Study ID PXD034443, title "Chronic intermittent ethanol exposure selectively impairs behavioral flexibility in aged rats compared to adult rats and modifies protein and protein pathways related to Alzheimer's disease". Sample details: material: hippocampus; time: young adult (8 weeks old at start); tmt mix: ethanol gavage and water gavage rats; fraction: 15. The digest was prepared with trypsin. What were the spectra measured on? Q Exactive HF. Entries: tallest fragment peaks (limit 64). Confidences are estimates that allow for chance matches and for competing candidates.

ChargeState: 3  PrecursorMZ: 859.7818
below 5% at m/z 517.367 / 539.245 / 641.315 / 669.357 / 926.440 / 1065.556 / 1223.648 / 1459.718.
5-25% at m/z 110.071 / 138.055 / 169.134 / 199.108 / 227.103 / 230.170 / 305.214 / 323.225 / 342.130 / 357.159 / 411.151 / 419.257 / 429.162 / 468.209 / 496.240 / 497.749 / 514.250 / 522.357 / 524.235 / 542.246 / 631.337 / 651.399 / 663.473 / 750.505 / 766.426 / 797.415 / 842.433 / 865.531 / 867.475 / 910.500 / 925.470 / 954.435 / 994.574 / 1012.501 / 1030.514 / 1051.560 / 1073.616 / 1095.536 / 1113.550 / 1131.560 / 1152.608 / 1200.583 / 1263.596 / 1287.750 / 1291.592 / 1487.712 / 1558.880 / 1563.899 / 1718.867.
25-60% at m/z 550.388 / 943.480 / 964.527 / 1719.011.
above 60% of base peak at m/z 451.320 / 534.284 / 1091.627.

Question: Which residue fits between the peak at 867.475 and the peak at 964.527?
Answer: Taking the difference yields 97.052, in agreement with proline (P), residue mass 97.053.

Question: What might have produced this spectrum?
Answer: {"QVQEAIAGISSAAQATSPTDEAK[+304.2071]": "high"}

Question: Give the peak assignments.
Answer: 451.320 is y1, 964.527 is y6, 1051.560 is y7, 522.357 is y2, 1152.608 is y8, 766.426 is y4, 797.415 is b8, 305.214 is intact tag, 651.399 is y3, 910.500 is b9, 867.475 is y5, 468.209 is b4-NH3, 669.357 is b6, 1223.648 is y9, 539.245 is b5-NH3

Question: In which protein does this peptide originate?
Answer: Catenin alpha-2 (Ctnna2, A0ABK0LFY4), residues 259 to 281 (not unique: other genes encoding it, 1).

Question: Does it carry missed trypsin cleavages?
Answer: Zero missed sites.

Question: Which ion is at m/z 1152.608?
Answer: The ion y8 accounts for m/z 1152.608: the last 8 residues (TSPTDEAK), charge 1+.

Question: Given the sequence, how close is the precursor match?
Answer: Against the calculated m/z of 859.7824, the error is -0.7 ppm.